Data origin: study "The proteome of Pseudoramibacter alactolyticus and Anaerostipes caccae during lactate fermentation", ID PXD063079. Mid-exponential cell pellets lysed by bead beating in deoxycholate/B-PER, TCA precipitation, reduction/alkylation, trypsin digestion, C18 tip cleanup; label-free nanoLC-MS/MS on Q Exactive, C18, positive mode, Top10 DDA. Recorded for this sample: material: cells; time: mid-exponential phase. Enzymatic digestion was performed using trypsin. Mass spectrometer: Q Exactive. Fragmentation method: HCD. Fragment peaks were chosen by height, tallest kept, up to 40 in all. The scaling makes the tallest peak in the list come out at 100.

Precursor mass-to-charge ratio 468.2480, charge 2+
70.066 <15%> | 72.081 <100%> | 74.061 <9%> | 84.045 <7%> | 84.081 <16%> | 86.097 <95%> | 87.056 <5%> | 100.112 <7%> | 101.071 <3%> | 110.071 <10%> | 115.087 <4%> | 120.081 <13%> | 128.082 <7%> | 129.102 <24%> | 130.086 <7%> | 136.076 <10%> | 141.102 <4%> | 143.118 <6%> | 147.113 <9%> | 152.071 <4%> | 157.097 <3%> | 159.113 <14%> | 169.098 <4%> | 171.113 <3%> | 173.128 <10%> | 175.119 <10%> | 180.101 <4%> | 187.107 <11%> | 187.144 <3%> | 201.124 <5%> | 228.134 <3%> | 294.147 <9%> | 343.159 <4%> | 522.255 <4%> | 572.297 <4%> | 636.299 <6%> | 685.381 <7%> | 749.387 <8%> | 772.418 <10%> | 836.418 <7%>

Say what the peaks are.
{"147.113": "y1", "294.147": "y2", "522.255": "y4", "636.299": "y5", "749.387": "y6", "836.418": "y7", "187.107": "b2", "129.102": "y1-H2O", "130.086": "y1-NH3", "772.418": "y7-CH4SO", "169.098": "b2-H2O", "159.113": "a2", "173.128": "internal SL-CO", "201.124": "internal SL", "228.134": "internal LN", "343.159": "internal LND", "72.081": "immonium V", "84.081": "immonium K-NH3", "86.097": "immonium L/I", "87.056": "immonium N"}

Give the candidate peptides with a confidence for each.
VSLNDLM[+15.9949]K (99%)

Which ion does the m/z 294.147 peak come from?
Peak m/z 294.147 -> y2: the last 2 residues (MK), charge 1+.

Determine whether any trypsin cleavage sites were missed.
There are none.

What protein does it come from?
Poly(Hydroxyalkanoate) granule-associated protein (HMP0721_1877, E6MIP2, Pseudoramibacter alactolyticus), residues 79 to 86.

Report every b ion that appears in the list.
b2.